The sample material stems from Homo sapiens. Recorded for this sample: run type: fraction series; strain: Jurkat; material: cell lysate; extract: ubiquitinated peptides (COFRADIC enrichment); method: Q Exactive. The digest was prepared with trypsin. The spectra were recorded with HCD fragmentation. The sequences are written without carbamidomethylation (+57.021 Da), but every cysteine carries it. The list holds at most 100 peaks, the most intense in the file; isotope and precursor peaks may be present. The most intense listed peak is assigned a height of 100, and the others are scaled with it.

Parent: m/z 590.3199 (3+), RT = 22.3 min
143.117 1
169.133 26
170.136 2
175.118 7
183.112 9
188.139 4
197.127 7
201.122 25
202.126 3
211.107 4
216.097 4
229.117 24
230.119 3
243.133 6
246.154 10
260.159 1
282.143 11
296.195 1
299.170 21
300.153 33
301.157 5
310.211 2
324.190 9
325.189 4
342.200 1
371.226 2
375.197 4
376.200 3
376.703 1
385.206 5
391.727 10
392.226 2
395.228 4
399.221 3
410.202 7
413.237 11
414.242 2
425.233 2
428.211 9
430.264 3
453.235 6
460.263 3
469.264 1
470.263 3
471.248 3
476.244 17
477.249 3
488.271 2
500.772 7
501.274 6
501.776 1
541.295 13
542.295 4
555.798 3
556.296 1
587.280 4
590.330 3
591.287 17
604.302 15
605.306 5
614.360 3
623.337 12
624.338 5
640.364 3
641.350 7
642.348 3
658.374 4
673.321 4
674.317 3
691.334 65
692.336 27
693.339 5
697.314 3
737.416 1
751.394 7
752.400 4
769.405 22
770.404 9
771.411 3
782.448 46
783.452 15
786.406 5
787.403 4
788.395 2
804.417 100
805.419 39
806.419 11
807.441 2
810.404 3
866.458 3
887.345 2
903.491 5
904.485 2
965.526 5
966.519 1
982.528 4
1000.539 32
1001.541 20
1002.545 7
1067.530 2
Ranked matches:
- EVLEK(ac)QPVLSQTEAR: 0.99
Modifications: acetylation on K5 | Formula: C76H129N21O27 | Calculated mass: 1767.9367 Da | Intensity explained: 81% | Bond coverage: 12 of 14 | Protein match: Proteasome subunit beta type-4 (PSMB4, P28070) | Protein's organism: Homo sapiens | Neutral mass: 1767.938 Da | Stretches of unproven order: E1-V2, E4-K5
Fragment ions: y7 at 804.417 | y6 at 691.334 | y7+i at 805.419 | internal EK(ac) at 300.153 | y9 at 1000.539 | y6+i at 692.336 | internal PV-CO at 169.133 | a2 at 201.122 | b2 at 229.117 | b6 at 769.405 | internal K(ac)Q at 299.170 | y9+i at 1001.541 | y4 at 476.244 | y5 at 604.302 | internal LEK(ac)Q at 541.295 | b5-H2O at 623.337 | internal LEK(ac) at 413.237 | y7+2i at 806.419 | internal EK(ac)-H2O at 282.143 | y2 at 246.154 | internal EK(ac)Q at 428.211 | b3-H2O at 324.190 | b6+i at 770.404 | b5 at 641.350 | internal EK(ac)Q-H2O at 410.202 | y9²⁺ at 500.772 | internal PV at 197.127 | y1 at 175.118 | y9+2i at 1002.545 | b6-H2O at 751.394 | internal LE at 243.133 | y9²⁺+i at 501.274 | b4-H2O at 453.235 | y8 at 903.491 | b6²⁺ at 385.206 | b5-H2O+i at 624.338 | internal EK(ac)+i at 301.157 | b8 at 965.526 | y7-H2O at 786.406 | y5+i at 605.306 | y6+2i at 693.339 | y7-H2O+i at 787.403 | y6-H2O at 673.321 | b6-H2O+i at 752.400 | internal SQ at 216.097 | internal LEK(ac)-H2O at 395.228 | internal LEK(ac)Q+i at 542.295 | y3 at 375.197 | y9-H2O at 982.528 | b2-H2O at 211.107 | y5-NH3 at 587.280 | b6+2i at 771.411 | b5+i at 642.348 | y4+i at 477.249 | a2+i at 202.126 | b2+i at 230.119 | y10-H2O²⁺ at 555.798 | b7 at 866.458 | internal LEK(ac)+i at 414.242 | internal PV-CO+i at 170.136 | internal PVL at 310.211 | immonium K(ac) at 143.117 | y9²⁺+2i at 501.776 | b3 at 342.200 | y10-H2O²⁺+i at 556.296